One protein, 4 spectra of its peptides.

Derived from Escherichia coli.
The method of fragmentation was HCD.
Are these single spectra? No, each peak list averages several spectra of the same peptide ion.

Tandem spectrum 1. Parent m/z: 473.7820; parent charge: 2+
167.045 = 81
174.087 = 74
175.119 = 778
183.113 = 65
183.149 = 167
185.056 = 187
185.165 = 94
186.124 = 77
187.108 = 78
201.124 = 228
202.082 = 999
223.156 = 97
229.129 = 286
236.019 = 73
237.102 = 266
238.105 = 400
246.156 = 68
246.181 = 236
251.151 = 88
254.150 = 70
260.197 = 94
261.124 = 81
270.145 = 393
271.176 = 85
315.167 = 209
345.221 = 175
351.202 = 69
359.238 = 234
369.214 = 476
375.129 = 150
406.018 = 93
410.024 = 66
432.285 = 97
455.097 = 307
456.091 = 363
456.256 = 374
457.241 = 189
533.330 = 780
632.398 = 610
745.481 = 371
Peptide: SNLVTSVVK
How sure: 99%
Could also be: n/a
Annotated peaks:
167.045 = 81 = ?
174.087 = 74 = a2
175.119 = 778 = ?
183.113 = 65 = ?
183.149 = 167 = ?
185.056 = 187 = b2-NH3
185.165 = 94 = ?
186.124 = 77 = ?
187.108 = 78 = ?
201.124 = 228 = ?
202.082 = 999 = b2
223.156 = 97 = ?
229.129 = 286 = ?
236.019 = 73 = ?
237.102 = 266 = ?
238.105 = 400 = ?
246.156 = 68 = ?
246.181 = 236 = y2
251.151 = 88 = ?
254.150 = 70 = ?
260.197 = 94 = ?
261.124 = 81 = ?
270.145 = 393 = ?
271.176 = 85 = ?
315.167 = 209 = b3
345.221 = 175 = ?
351.202 = 69 = ?
359.238 = 234 = ?
369.214 = 476 = ?
375.129 = 150 = ?
406.018 = 93 = ?
410.024 = 66 = ?
432.285 = 97 = y4
455.097 = 307 = ?
456.091 = 363 = ?
456.256 = 374 = ?
457.241 = 189 = ?
533.330 = 780 = y5
632.398 = 610 = y6
745.481 = 371 = y7

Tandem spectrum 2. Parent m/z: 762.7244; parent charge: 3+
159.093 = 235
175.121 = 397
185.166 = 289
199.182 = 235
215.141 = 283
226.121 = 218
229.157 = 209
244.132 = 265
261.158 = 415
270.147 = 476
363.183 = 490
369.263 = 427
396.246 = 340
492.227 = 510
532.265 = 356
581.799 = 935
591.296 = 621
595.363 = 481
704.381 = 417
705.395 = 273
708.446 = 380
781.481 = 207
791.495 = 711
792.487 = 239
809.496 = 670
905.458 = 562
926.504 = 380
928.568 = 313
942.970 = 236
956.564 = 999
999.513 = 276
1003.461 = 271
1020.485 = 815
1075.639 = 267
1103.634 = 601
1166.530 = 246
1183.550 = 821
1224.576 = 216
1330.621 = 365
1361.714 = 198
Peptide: RIVPELTFFYDNSLVEGMR
How sure: 99%
Could also be: n/a
Annotated peaks:
159.093 = 235 = ?
175.121 = 397 = y1
185.166 = 289 = ?
199.182 = 235 = ?
215.141 = 283 = internal LT
226.121 = 218 = ?
229.157 = 209 = ?
244.132 = 265 = ?
261.158 = 415 = ?
270.147 = 476 = ?
363.183 = 490 = y3
369.263 = 427 = b3
396.246 = 340 = b7-H2O++
492.227 = 510 = y4
532.265 = 356 = ?
581.799 = 935 = ?
591.296 = 621 = y5
595.363 = 481 = b5
704.381 = 417 = y6
705.395 = 273 = y6 isotope
708.446 = 380 = b6
781.481 = 207 = ?
791.495 = 711 = ?
792.487 = 239 = ?
809.496 = 670 = b7
905.458 = 562 = y8
926.504 = 380 = ?
928.568 = 313 = a8
942.970 = 236 = ?
956.564 = 999 = b8
999.513 = 276 = ?
1003.461 = 271 = y9-NH3
1020.485 = 815 = y9
1075.639 = 267 = a9
1103.634 = 601 = b9
1166.530 = 246 = y10-NH3
1183.550 = 821 = y10
1224.576 = 216 = ?
1330.621 = 365 = y11
1361.714 = 198 = ?

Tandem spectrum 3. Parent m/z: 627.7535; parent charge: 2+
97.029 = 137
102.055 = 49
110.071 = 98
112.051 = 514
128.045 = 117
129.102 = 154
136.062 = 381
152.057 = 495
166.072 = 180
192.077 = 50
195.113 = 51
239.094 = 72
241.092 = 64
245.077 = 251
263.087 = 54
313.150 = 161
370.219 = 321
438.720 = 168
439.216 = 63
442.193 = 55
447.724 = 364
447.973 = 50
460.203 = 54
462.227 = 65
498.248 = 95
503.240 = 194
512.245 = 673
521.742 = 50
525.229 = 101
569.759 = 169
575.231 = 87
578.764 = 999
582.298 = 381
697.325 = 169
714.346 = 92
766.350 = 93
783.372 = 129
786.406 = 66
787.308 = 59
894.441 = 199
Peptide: RVNPDDS(ph)KED
How sure: 99%
Could also be: n/a
Annotated peaks:
97.029 = 137 = ?
102.055 = 49 = imm(E)
110.071 = 98 = ?
112.051 = 514 = ?
128.045 = 117 = ?
129.102 = 154 = ?
136.062 = 381 = ?
152.057 = 495 = ?
166.072 = 180 = ?
192.077 = 50 = ?
195.113 = 51 = ?
239.094 = 72 = ?
241.092 = 64 = ?
245.077 = 251 = y2-H2O
263.087 = 54 = y2
313.150 = 161 = ?
370.219 = 321 = b3
438.720 = 168 = ?
439.216 = 63 = ?
442.193 = 55 = ?
447.724 = 364 = b8-H3PO4++
447.973 = 50 = ?
460.203 = 54 = y4-H3PO4
462.227 = 65 = ?
498.248 = 95 = ?
503.240 = 194 = ?
512.245 = 673 = b9-H3PO4++
521.742 = 50 = ?
525.229 = 101 = ?
569.759 = 169 = ?
575.231 = 87 = y5-H3PO4
578.764 = 999 = precursor-H3PO4++
582.298 = 381 = b5
697.325 = 169 = b6
714.346 = 92 = ?
766.350 = 93 = b7-H3PO4
783.372 = 129 = ?
786.406 = 66 = ?
787.308 = 59 = y7-H3PO4
894.441 = 199 = b8-H3PO4

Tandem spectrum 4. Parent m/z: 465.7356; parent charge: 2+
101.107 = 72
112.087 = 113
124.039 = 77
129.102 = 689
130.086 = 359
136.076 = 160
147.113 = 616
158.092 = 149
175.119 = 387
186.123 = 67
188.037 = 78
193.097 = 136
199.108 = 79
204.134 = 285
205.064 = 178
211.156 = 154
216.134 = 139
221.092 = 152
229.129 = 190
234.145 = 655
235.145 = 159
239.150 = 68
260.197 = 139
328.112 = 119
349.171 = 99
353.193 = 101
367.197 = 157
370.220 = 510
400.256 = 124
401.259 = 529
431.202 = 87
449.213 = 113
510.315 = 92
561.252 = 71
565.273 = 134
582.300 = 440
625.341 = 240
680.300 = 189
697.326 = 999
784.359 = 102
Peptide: RVNPDDSK
How sure: 99%
Could also be: n/a
Annotated peaks:
101.107 = 72 = imm(K)
112.087 = 113 = imm(R-NH3)
124.039 = 77 = ?
129.102 = 689 = y1-H2O
130.086 = 359 = y1-NH3
136.076 = 160 = ?
147.113 = 616 = y1
158.092 = 149 = ?
175.119 = 387 = ?
186.123 = 67 = ?
188.037 = 78 = ?
193.097 = 136 = ?
199.108 = 79 = ?
204.134 = 285 = ?
205.064 = 178 = ?
211.156 = 154 = ?
216.134 = 139 = y2-H2O
221.092 = 152 = ?
229.129 = 190 = ?
234.145 = 655 = y2
235.145 = 159 = y2 isotope
239.150 = 68 = b2-NH3
260.197 = 139 = ?
328.112 = 119 = internal PDD
349.171 = 99 = y3
353.193 = 101 = b3-NH3
367.197 = 157 = ?
370.220 = 510 = b3
400.256 = 124 = ?
401.259 = 529 = ?
431.202 = 87 = ?
449.213 = 113 = ?
510.315 = 92 = ?
561.252 = 71 = y5
565.273 = 134 = b5-NH3
582.300 = 440 = b5
625.341 = 240 = ?
680.300 = 189 = b6-NH3
697.326 = 999 = b6
784.359 = 102 = b7

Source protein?
30S ribosome-binding factor (rbfA, P0A7G2).

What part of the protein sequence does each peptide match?
RIVPELTFFYDNSLVEGMR (90-108), SNLVTSVVK (110-118), RVNPDDSK (124-131), RVNPDDSKED (124-133).

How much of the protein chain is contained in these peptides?
38 of the 133 residues, or 29%.